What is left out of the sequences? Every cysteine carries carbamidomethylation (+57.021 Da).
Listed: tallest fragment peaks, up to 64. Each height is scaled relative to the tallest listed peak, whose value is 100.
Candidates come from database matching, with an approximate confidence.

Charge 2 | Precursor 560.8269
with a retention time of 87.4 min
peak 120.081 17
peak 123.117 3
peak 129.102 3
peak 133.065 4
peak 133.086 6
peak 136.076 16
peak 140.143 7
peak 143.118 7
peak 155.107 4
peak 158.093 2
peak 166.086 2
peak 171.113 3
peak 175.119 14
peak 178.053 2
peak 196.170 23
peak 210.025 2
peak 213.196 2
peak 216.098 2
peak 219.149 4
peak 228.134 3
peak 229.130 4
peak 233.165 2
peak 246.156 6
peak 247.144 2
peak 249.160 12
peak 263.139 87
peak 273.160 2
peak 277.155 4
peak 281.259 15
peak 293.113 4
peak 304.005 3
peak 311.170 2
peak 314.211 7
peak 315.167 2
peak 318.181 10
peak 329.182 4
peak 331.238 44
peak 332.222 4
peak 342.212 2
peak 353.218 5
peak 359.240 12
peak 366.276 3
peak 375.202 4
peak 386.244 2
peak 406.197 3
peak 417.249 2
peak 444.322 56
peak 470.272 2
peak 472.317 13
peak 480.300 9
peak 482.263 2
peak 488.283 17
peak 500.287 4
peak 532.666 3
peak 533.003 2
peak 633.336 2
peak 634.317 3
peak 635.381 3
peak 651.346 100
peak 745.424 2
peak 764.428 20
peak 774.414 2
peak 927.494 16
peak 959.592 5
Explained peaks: 166.09 y1 +F, 263.14 y2 +P, 171.11 b2 +GI, 318.18 b3 +F, 417.25 b4 +V, 745.42 b7 +QSL, 143.12 a2, 311.17 int. QSL-H2O, 315.17 int. VQS, 329.18 int. QSL, 375.20 int. FVQ, 488.28 int. IFVQ, 120.08 immonium F
Possible identities:
1. GIFVQSLIPF: almost certain
Mods: none | Elemental formula: C56H85N11O13 | Precursor error: +5.7 ppm | Share of listed intensity explained: 25% | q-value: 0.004 | Protein match: Inactive hydroxysteroid dehydrogenase-like protein 1 (HSDL1, Q3SXM5) | Position in protein: 240-249 | Organism: Homo sapiens | Precursor neutral mass: 1119.639 Da | Cleavage: one end was not made by the enzyme | Order taken from the database: G1-I2, Q5-L7

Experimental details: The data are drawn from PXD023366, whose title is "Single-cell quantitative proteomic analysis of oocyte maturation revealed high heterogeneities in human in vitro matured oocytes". Sampled organism(s): Homo sapiens. Sample details: material: oocyte (single cell); time: germinal vesicle stage; treatment: none (immature). Proteins were proteolysed with trypsin. Instrument: Q Exactive HF; fragmentation: HCD.